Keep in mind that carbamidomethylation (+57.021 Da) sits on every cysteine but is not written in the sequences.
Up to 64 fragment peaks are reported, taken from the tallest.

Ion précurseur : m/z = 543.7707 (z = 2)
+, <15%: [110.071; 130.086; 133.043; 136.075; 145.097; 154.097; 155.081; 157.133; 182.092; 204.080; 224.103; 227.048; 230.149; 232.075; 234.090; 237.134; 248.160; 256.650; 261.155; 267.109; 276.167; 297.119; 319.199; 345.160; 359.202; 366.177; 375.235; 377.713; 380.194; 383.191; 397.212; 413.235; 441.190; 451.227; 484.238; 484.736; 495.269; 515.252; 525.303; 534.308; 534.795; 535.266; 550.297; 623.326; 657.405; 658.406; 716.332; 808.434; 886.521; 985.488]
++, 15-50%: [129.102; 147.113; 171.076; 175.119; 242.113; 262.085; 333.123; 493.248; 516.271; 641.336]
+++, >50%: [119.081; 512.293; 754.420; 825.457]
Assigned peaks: [(175.12, "y1"), (276.17, "y2"), (375.24, "y3"), (512.29, "y4"), (256.65, "y4(2+)"), (641.34, "y5"), (754.42, "y6"), (377.71, "y6(2+)"), (825.46, "y7"), (413.24, "y7(2+)"), (985.49, "y8"), (493.25, "y8(2+)"), (262.09, "b2"), (333.12, "b3"), (495.27, "y4-17"), (623.33, "y5-18"), (808.43, "y7-17"), (484.24, "y8-18(2+)"), (484.74, "y8-17(2+)"), (234.09, "a2"), (204.08, "CA-28 internal"), (232.08, "CA internal"), (237.13, "HV internal"), (267.11, "EH internal"), (345.16, "CAL internal"), (366.18, "EHV internal"), (380.19, "LEH internal"), (451.23, "ALEH internal"), (110.07, "H immonium"), (133.04, "C(cam) immonium")]
Best candidate: TCALEHVTR [confident, 99%]
PTMs: only the fixed ones
Chemical formula: C44H75N15O15S
Precursor error: -1.8 ppm
Intensity explained: 59%
Source protein: Pleckstrin homology domain-containing family O member 2 (Plekho2, Q8K124)
Observed mass: 1085.527 Da

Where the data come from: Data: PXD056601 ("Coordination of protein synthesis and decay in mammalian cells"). Taxonomy: Mus musculus. The peptides come from proteins digested with trypsin. The instrument in this experiment was Orbitrap Exploris 480; ions were fragmented by HCD.